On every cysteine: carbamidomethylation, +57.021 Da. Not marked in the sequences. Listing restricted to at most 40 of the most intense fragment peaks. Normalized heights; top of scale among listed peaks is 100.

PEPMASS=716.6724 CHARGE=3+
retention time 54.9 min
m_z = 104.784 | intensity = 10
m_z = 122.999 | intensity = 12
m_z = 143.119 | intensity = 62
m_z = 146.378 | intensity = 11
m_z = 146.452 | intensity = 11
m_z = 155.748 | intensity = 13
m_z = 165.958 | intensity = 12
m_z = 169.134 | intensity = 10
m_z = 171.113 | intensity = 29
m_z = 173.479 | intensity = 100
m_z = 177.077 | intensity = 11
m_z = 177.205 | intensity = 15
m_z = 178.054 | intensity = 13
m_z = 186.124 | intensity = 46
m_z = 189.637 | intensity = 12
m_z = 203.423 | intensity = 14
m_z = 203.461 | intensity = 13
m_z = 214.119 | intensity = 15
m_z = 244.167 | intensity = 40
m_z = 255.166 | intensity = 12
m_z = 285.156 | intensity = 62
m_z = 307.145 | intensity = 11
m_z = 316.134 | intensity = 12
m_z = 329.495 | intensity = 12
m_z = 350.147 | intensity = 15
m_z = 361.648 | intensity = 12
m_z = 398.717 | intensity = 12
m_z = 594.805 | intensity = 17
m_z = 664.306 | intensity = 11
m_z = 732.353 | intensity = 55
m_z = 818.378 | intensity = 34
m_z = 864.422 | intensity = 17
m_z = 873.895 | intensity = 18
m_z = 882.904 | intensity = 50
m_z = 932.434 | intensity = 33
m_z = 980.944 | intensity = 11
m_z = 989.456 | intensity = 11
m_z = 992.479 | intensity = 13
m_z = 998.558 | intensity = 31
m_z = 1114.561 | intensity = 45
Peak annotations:
143.119 → a2
171.113 → b2
186.124 → internal-VN-CO
214.119 → internal-VN
244.167 → y2
285.156 → b3
350.147 → internal-PDH
732.353 → y13²⁺
818.378 → y15²⁺
873.895 → y16-H2O²⁺
882.904 → y16²⁺
932.434 → y17²⁺
980.944 → y18-NH3²⁺
989.456 → y18²⁺
1114.561 → y10
Proposed sequence: AVNVEGDPDHPINEGSLCPK
Certainty: good, 90%
Close rivals: none close
Formula: C90H142N26O33S
Calculated monoisotopic mass: 2146.9953 Da
Matched intensity: 56%
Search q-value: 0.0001
Source protein: Formate dehydrogenase, alpha subunit, selenocysteine-containing (fdnG-1, Q72EJ1)
Location: 71-90

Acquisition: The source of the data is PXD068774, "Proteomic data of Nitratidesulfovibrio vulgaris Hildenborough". Origin (species): Nitratidesulfovibrio vulgaris str. Hildenborough. Experimental condition: strain: Hildenborough DSM 644; material: whole cell pellet; treatment: no sulfamethoxazole; dose: 0 µM; medium: hydrogen, acetate, sulfate; time: day 31, late stationary phase; extract: tryptic digest of crude extract. Cleavage enzyme: trypsin. The peptide ions were fragmented by HCD; the mass spectrometer was Orbitrap Fusion.